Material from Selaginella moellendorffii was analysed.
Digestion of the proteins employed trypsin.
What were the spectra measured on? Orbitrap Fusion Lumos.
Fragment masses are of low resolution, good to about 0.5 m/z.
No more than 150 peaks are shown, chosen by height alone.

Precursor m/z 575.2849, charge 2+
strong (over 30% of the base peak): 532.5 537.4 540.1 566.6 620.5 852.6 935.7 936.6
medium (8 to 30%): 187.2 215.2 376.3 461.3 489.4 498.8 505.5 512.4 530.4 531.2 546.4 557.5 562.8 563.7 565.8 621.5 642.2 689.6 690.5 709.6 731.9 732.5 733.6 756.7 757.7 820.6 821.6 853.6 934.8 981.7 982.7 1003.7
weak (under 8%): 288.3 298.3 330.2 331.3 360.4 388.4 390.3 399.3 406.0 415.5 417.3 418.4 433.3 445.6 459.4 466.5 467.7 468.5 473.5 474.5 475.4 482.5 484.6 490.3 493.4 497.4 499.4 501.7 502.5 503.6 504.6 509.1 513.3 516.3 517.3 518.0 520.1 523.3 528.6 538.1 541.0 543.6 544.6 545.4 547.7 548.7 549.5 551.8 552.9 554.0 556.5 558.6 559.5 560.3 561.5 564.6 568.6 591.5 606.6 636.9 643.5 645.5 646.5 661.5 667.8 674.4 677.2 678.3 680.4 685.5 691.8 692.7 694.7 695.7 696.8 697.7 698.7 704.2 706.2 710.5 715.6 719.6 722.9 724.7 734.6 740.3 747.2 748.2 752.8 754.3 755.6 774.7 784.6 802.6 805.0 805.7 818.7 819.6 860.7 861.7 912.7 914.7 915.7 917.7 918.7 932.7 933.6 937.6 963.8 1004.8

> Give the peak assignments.
y5 505.5
y6 +D 620.5
y7 +L 733.6
y8 +S 820.6
y9 +D 935.7
b2 +DV 215.2
b3 +D 330.2
b4 +S 417.3
b5 +L 530.4
b6 +D 645.5
b7 +S 732.5
b8 +S 819.6
b10 +LA 1003.7
y8-H2O 802.6
b4-H2O 399.3
b5-H2O 512.4
a2 187.2
parent-H2O^2+ 566.6
b5-H2O iso1 513.3
y6 iso1 621.5
b6 iso1 646.5
y7 iso1 734.6
y8 iso1 821.6
y9 iso1 936.6
b10 iso1 1004.8

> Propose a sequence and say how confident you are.
DVDSLDSSLAK 99%

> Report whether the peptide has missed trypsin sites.
No, none.

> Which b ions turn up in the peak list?
b2, b3, b4, b5, b6, b7, b8 and b10.

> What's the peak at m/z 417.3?
The ion b4 accounts for m/z 417.3: the first 4 residues (DVDS), charge 1+.

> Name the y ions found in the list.
y5, y6, y7, y8 and y9.